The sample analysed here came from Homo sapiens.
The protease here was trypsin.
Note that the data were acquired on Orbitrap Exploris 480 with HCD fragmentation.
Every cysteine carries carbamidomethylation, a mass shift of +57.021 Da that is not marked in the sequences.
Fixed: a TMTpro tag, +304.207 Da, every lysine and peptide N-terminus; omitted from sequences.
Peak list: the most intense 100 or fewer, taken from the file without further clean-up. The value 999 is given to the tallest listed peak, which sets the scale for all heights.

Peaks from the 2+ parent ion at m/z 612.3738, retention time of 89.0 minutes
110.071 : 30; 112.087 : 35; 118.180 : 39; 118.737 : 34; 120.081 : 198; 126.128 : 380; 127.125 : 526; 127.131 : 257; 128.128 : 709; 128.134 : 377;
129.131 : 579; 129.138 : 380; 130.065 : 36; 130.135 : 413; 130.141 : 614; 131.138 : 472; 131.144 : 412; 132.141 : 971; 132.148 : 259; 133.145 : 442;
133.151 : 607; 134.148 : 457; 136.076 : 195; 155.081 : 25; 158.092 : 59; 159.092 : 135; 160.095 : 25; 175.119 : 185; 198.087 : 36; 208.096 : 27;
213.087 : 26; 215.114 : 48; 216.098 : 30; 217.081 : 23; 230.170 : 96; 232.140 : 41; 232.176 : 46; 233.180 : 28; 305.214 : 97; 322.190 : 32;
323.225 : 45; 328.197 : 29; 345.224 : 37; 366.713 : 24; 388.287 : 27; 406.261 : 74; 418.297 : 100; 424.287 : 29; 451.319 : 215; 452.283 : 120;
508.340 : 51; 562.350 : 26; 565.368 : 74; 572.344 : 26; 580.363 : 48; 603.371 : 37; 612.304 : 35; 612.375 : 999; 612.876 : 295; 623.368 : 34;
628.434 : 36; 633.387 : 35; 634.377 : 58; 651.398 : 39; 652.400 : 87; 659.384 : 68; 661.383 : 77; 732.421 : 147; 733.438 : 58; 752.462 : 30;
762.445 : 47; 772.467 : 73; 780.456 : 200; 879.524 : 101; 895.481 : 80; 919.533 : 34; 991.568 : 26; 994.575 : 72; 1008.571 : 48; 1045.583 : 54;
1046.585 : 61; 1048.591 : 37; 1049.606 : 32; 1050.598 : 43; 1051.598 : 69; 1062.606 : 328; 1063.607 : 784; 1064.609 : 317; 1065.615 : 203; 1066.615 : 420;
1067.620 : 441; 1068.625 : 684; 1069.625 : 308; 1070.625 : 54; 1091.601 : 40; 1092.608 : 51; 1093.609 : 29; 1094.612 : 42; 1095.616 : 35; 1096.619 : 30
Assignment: FLSQVLGR
P(correct): 0.99
Other candidates: none in contention
Modified residues: only the fixed ones
Molecular formula: C50[13C]7H95N13[15N]2O14
Monoisotopic mass: 1222.7358 Da
Precursor error: -2.3 ppm
Matched intensity: 63%
Backbone bonds with an ion: 7 of 7
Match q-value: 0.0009
Organism: Homo sapiens
Labelled peaks: 112.087 (R-NH3 immonium), 120.081 (F immonium), 126.128 (reporter), 127.125 (reporter), 127.131 (reporter), 128.128 (reporter), 128.134 (reporter), 129.131 (reporter), 129.138 (reporter), 130.135 (reporter), 130.141 (reporter), 131.138 (reporter), 131.144 (reporter), 132.141 (reporter), 132.148 (reporter), 133.145 (reporter), 133.151 (reporter), 134.148 (reporter), 158.092 (y1-NH3), 175.119 (y1), 215.114 (y2-NH3), 232.140 (y2), 305.214 (tag ion), 328.197 (y3-NH3), 345.224 (y3), 424.287 (a1), 452.283 (b1), 565.368 (b2), 603.371 (p-H2O++), 612.375 (p++), 612.876 (p++ 13C), 652.400 (b3), 659.384 (y6), 752.462 (a4), 762.445 (b4-H2O), 772.467 (y7), 780.456 (b4), 879.524 (b5)